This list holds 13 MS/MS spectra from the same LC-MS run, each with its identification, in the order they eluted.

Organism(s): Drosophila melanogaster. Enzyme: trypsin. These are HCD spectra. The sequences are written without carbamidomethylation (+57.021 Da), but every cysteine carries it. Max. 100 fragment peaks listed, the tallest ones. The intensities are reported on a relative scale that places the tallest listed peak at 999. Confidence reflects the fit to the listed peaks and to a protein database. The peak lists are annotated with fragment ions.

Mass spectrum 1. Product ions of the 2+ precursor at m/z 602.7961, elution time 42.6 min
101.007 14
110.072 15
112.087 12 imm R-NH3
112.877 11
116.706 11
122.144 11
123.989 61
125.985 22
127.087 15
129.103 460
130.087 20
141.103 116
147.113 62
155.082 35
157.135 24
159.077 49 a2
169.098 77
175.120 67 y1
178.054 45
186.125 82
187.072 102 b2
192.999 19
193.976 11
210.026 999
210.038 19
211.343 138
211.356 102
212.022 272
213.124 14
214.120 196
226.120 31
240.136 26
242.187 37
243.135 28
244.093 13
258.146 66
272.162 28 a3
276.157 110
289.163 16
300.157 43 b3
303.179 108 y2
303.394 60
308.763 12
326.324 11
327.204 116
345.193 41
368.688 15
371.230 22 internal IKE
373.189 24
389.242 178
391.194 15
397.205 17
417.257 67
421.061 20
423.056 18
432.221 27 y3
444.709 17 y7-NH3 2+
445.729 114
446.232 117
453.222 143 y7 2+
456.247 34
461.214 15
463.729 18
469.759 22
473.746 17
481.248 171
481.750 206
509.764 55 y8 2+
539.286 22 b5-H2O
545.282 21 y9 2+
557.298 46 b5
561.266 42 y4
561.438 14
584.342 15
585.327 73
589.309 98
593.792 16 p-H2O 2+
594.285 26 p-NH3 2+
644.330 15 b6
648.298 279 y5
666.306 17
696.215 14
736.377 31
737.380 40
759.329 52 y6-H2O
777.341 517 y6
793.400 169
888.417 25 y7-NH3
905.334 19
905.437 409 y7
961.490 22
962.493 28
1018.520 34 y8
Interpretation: DAIKESEEQR (prob. 0.99)
Calculated monoisotopic mass: 1203.5731 Da
Mass error: +3.7 ppm
Order not fixed by the main ion series: none

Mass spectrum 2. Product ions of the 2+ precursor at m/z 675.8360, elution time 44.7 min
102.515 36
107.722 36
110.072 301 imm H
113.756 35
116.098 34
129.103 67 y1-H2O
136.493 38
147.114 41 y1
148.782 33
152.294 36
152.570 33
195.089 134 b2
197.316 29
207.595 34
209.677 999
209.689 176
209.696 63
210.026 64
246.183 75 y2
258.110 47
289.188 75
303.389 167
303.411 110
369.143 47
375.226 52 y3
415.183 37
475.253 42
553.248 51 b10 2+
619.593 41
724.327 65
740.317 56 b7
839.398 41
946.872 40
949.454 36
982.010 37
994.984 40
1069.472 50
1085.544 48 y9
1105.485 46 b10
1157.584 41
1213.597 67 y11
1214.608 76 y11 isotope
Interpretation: HGATVCNHVEVK (prob. 0.99)
Calculated monoisotopic mass: 1349.6510 Da
Mass error: +4.8 ppm
Order not fixed by the main ion series: T4-N7, H8-V9

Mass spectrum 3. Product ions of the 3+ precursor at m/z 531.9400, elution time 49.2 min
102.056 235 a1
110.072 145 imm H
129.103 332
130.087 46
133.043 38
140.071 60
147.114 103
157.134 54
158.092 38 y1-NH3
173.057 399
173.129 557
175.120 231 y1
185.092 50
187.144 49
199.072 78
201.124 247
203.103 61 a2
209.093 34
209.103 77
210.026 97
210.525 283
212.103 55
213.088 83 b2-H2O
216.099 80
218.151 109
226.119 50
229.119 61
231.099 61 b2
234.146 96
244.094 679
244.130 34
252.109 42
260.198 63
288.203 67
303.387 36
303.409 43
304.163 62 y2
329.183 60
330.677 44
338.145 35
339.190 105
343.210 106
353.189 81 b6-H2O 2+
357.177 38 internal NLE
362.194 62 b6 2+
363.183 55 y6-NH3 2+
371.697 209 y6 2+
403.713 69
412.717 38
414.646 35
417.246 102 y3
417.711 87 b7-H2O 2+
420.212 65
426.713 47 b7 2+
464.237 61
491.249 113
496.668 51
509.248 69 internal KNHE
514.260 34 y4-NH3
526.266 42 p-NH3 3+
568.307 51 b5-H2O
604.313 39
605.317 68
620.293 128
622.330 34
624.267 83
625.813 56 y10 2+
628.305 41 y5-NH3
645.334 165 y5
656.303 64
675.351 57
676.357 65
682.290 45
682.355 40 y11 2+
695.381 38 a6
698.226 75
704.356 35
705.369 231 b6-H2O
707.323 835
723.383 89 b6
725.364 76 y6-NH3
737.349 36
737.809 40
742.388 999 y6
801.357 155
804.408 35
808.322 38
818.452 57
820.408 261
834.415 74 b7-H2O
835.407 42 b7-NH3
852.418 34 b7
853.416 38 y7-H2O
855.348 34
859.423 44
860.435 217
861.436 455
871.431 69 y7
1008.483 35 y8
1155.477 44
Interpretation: ETIKNHEPNNLER (prob. 0.99)
Calculated monoisotopic mass: 1592.7907 Da
Mass error: +4.7 ppm
Order not fixed by the main ion series: E1-T2, K4-N5

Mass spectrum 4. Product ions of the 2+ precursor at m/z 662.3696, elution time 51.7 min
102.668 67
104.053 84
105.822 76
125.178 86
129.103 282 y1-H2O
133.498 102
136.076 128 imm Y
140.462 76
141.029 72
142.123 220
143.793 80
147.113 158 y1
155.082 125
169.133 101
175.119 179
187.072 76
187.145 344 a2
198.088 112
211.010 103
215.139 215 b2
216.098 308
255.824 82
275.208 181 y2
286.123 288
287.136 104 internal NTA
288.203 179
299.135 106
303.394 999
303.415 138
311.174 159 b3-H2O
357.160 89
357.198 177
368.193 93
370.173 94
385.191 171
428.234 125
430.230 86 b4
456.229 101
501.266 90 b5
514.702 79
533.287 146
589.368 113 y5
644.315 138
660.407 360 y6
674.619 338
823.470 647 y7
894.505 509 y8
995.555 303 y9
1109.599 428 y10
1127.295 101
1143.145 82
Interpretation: LTNTAYAQSVKK (prob. 0.99)
Calculated monoisotopic mass: 1322.7194 Da
Mass error: +3.9 ppm
Order not fixed by the main ion series: L1-T2, Q8-V10

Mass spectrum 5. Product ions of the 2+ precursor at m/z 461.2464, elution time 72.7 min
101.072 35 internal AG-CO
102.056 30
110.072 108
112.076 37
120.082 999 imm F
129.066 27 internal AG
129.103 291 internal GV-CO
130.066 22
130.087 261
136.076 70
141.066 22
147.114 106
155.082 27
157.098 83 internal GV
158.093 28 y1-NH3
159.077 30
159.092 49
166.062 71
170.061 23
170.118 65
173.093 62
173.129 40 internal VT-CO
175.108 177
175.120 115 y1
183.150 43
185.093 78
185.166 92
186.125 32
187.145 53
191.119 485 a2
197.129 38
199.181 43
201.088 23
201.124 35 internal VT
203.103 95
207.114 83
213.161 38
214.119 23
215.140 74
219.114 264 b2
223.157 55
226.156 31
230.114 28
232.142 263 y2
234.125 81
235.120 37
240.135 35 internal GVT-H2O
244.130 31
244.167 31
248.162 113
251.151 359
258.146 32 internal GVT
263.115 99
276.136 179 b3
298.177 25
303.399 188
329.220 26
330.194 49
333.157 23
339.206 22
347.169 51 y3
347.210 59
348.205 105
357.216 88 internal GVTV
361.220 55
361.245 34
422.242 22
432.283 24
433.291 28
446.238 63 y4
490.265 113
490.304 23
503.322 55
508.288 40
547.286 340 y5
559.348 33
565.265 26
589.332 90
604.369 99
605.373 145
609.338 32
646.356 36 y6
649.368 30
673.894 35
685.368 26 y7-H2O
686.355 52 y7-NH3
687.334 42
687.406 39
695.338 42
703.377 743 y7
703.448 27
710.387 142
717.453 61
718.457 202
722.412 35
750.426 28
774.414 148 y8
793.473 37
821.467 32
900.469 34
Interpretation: FAGVTVDGR (prob. 0.99)
Calculated monoisotopic mass: 920.4716 Da
Mass error: +7.2 ppm
Order not fixed by the main ion series: none

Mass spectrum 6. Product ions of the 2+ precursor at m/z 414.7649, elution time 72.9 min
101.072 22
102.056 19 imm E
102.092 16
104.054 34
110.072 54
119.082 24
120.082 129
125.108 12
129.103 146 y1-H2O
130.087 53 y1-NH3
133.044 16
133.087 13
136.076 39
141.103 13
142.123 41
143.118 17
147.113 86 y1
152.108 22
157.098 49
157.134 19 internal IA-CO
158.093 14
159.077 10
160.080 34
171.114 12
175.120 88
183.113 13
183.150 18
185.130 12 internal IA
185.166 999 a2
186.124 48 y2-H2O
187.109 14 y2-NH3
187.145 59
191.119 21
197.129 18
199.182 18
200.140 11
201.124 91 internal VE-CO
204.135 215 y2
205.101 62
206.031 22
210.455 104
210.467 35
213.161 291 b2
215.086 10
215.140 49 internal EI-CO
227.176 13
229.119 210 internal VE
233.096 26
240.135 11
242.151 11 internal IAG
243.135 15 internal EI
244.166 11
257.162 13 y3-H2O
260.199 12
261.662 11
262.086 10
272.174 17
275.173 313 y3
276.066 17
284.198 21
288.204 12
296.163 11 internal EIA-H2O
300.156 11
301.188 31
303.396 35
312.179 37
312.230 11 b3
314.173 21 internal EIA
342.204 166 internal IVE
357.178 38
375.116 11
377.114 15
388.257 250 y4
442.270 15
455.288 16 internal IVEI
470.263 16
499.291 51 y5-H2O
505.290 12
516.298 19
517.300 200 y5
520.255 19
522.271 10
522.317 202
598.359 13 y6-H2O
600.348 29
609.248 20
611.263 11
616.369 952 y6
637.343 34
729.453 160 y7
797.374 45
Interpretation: VIVEIAGK (prob. 0.99)
Calculated monoisotopic mass: 827.5117 Da
Mass error: +4.3 ppm
Order not fixed by the main ion series: none

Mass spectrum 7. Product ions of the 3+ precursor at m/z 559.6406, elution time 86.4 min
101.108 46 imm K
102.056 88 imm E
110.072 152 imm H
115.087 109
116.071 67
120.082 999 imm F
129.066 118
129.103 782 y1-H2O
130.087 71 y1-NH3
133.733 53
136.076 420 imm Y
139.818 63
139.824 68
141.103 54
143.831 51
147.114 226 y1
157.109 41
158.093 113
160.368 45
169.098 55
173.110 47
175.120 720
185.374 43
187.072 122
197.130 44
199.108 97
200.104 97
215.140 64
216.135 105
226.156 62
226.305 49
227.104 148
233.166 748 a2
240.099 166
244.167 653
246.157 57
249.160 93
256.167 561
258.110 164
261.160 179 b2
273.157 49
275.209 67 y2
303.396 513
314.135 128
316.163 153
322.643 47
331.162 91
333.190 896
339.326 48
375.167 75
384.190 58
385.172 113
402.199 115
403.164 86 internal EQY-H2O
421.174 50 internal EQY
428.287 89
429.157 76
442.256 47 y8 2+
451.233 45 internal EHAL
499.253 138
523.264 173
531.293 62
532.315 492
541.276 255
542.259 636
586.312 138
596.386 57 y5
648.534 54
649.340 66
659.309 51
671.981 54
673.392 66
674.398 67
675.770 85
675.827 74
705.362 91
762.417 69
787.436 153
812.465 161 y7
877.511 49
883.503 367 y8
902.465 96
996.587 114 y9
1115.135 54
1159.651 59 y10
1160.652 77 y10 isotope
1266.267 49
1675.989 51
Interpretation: FIEQYIASEHALKK (prob. 0.99)
Calculated monoisotopic mass: 1675.8934 Da
Mass error: +3.9 ppm
Order not fixed by the main ion series: F1-I2, E3-Q4, S8-E9, H10-L12

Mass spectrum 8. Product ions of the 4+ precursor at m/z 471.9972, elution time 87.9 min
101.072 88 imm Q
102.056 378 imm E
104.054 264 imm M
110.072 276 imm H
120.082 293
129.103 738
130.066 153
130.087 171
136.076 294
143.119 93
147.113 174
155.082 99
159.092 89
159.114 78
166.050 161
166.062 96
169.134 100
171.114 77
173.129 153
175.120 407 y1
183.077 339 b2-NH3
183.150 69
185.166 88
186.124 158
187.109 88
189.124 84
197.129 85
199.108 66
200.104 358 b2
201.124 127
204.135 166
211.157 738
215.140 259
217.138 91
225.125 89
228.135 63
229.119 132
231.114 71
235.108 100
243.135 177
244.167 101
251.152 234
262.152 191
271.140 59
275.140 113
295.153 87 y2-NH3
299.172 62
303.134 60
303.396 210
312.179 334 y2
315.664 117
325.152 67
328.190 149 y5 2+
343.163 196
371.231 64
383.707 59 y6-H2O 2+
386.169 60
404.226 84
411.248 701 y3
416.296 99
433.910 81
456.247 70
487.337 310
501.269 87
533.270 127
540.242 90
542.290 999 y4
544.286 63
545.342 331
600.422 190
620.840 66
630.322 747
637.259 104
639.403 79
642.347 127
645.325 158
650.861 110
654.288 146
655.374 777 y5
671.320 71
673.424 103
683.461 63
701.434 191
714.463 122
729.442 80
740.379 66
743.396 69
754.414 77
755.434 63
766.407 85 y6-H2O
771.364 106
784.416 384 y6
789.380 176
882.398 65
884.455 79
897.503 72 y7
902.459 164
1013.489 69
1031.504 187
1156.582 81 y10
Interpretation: AQGGSSLKDGSLELMVHR (prob. 0.99)
Calculated monoisotopic mass: 1883.9523 Da
Mass error: +3.9 ppm
Order not fixed by the main ion series: A1-Q2, G3-K8, D9-S11

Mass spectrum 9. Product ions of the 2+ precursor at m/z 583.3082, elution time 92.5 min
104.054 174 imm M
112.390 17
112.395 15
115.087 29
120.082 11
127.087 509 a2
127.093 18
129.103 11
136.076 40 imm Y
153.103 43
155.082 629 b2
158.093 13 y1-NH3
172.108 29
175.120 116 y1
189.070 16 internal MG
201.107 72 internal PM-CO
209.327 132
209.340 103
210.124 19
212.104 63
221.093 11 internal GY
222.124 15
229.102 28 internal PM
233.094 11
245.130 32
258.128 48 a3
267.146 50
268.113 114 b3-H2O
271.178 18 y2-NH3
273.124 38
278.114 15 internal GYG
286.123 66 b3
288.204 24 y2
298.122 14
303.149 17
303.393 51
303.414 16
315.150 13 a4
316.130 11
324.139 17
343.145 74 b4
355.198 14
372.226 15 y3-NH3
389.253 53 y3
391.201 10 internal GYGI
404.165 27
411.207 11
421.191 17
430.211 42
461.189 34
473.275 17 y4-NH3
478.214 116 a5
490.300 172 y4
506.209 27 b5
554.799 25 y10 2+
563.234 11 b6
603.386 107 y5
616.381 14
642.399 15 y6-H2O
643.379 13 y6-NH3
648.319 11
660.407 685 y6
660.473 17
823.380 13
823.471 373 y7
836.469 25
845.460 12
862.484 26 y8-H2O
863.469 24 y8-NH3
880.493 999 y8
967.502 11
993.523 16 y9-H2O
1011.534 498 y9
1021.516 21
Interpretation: GPMGYGITTIR (prob. 0.99)
Calculated monoisotopic mass: 1164.5961 Da
Mass error: +4.9 ppm
Order not fixed by the main ion series: none

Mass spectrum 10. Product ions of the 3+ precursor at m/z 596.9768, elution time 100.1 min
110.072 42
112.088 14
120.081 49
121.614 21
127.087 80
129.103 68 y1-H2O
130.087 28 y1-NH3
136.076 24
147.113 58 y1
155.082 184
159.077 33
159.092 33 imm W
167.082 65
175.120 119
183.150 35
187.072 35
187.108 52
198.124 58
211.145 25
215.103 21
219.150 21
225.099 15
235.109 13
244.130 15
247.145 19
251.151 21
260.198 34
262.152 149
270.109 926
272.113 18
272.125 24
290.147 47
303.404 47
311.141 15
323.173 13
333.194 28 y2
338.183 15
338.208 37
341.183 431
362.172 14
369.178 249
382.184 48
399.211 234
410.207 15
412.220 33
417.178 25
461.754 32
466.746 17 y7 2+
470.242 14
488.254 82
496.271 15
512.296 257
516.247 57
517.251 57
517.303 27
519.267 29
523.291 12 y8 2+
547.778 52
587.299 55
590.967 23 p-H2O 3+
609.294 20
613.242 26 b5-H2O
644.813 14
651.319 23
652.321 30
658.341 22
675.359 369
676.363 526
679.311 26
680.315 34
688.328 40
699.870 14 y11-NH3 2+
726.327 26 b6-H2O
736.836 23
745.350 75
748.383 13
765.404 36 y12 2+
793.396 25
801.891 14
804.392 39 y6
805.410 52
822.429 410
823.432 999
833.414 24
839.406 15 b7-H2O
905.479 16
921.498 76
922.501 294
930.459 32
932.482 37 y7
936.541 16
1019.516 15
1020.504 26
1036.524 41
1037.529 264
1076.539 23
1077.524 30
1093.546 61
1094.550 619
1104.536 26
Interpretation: QMNQELIKNDELWK (prob. 0.90)
Calculated monoisotopic mass: 1787.8876 Da
Mass error: +11.7 ppm
Order not fixed by the main ion series: Q1-M2, N3-L6, N9-L12

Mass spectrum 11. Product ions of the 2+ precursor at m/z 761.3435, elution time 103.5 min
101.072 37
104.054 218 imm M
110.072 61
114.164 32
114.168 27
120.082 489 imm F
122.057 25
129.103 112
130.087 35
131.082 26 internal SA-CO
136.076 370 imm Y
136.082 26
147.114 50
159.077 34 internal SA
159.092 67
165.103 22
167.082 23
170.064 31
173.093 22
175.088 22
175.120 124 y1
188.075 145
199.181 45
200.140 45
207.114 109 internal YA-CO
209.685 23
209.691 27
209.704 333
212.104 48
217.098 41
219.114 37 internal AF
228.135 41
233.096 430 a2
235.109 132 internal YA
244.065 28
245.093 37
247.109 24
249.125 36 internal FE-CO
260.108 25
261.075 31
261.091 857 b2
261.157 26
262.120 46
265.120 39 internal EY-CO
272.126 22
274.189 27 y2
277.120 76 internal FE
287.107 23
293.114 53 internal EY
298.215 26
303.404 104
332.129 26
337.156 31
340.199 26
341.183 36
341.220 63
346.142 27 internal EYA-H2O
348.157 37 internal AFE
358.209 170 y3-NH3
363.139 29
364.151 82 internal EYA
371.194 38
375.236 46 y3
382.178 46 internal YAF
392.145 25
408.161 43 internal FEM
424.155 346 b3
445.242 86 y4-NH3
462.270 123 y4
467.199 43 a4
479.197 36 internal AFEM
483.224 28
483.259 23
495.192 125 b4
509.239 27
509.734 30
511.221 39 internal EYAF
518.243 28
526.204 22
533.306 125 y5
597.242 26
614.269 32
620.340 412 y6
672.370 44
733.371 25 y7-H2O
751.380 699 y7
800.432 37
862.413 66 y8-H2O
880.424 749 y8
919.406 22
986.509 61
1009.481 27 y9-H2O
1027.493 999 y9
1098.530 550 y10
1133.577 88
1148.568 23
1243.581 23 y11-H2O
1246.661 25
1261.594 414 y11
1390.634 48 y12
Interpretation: MEYAFEMSASTVR (prob. 0.99)
Calculated monoisotopic mass: 1520.6640 Da
Mass error: +5.6 ppm
Order not fixed by the main ion series: none
Looks chimeric with: FNGGGHINHTIFWQNLSPNK, charge 3, m/z 761.05; its peaks: 147.114 = y1, 261.157 = y2, 262.120 = b2, 672.370 = y6, 800.432 = y7, 986.509 = y8, 1133.577 = y9, 1148.568 = b11, 1246.661 = y10

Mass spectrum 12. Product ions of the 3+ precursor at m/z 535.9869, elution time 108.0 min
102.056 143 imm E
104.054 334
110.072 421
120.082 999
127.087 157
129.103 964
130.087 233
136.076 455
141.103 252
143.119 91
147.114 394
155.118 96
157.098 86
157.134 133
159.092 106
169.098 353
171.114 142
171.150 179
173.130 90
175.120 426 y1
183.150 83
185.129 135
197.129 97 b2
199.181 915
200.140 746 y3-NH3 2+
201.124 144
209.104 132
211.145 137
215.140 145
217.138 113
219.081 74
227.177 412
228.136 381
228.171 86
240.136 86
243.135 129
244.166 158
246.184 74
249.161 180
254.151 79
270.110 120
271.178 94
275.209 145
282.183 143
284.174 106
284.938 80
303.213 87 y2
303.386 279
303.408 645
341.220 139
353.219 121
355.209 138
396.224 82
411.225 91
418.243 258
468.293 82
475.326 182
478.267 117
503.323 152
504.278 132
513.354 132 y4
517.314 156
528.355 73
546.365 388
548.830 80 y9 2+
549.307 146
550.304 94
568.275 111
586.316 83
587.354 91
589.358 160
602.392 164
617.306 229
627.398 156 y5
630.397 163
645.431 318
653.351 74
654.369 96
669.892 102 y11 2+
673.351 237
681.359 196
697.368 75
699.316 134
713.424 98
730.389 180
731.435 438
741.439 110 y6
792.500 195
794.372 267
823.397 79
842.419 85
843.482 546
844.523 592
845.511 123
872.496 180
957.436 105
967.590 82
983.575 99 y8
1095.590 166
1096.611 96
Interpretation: VPALELELNNPIKR (prob. 0.90)
Calculated monoisotopic mass: 1604.9250 Da
Mass error: +8.6 ppm
Order not fixed by the main ion series: V1-P2, L4-E5, E7-L8, P11-I12
Looks chimeric with: NLIEVGSLVK, charge 2, m/z 536.33; its peaks: 147.114 = y1, 228.136 = b2, 246.184 = y2, 341.220 = b3, 503.323 = y5, 602.392 = y6, 731.435 = y7

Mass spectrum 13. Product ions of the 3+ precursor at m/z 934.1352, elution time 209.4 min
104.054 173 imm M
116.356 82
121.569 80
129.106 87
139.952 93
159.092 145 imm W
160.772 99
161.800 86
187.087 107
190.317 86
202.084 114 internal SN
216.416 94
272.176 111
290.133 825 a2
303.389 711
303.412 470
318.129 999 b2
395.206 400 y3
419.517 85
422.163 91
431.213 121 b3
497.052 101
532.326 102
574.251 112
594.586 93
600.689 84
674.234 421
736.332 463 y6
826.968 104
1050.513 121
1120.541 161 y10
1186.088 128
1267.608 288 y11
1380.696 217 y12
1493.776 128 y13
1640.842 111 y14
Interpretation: MWISNSDVAGVFLIFANAKPEDGYR (prob. 0.90)
Calculated monoisotopic mass: 2799.3690 Da
Mass error: +5.3 ppm
Order not fixed by the main ion series: M1-W2, S4-V11, A16-K19, P20-D22, G23-R25